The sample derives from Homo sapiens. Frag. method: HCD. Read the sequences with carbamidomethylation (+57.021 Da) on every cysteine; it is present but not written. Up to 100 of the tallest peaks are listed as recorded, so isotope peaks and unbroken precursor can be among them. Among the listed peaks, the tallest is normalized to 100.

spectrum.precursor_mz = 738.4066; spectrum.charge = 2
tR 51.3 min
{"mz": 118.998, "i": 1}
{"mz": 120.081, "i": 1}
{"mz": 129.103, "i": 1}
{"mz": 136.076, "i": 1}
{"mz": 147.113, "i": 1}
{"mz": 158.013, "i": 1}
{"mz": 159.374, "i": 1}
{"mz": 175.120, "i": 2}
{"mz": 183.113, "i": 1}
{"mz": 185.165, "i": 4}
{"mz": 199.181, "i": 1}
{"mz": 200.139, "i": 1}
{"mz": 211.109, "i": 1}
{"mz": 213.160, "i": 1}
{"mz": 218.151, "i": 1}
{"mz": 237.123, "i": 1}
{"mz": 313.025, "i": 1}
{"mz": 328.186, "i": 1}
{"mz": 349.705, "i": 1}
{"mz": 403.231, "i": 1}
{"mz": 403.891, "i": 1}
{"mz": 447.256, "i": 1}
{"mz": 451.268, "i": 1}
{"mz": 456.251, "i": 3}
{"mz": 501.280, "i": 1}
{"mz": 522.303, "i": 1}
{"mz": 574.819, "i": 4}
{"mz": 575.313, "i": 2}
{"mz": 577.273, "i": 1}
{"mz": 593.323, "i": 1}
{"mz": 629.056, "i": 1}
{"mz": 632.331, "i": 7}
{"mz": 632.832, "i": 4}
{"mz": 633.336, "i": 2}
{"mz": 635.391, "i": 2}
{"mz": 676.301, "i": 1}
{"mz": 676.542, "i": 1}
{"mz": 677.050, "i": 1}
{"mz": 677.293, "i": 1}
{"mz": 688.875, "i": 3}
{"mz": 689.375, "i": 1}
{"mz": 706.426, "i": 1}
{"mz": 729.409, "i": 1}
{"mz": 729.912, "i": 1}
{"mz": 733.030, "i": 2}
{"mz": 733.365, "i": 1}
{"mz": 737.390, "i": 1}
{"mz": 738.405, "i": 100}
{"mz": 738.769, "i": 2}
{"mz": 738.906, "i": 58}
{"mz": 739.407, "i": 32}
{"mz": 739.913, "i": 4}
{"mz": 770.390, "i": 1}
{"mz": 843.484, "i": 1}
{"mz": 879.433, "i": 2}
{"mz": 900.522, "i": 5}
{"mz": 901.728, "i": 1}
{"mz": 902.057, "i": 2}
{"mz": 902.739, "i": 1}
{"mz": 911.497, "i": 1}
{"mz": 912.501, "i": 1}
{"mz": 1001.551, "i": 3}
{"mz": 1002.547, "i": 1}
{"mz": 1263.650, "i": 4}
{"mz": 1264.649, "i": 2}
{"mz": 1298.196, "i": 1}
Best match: VIDFTGHALALYR
P(correct): 0.99
PTMs: none
Mass error: +3.7 ppm
Explained intensity: 86%
Bond coverage: 10 of 12
Observed mass: 1474.799 Da
Residues the ladder does not order: T5-G6, L11-Y12
Peak annotations:
y1 175.120
y3 451.268
y4 522.303
y5 635.391
y6 706.426
y7 843.484
y9 1001.551
y9++ 501.280
y10++ 574.819
y11 1263.650
y11++ 632.331
y12++ 688.875
b2 213.160
b3 328.186
b7 770.390
a2 185.165
precursor-H2O++ 729.409
precursor++ 738.405
imm. F 120.081
imm. Y 136.076
y11++ 13C 632.832
y11++ 13C2 633.336
y12++ 13C 689.375
precursor-H2O++ 13C 729.912
precursor++ 13C 738.906
precursor++ 13C2 739.407
precursor++ 13C3 739.913
y9 13C 1002.547
y11 13C 1264.649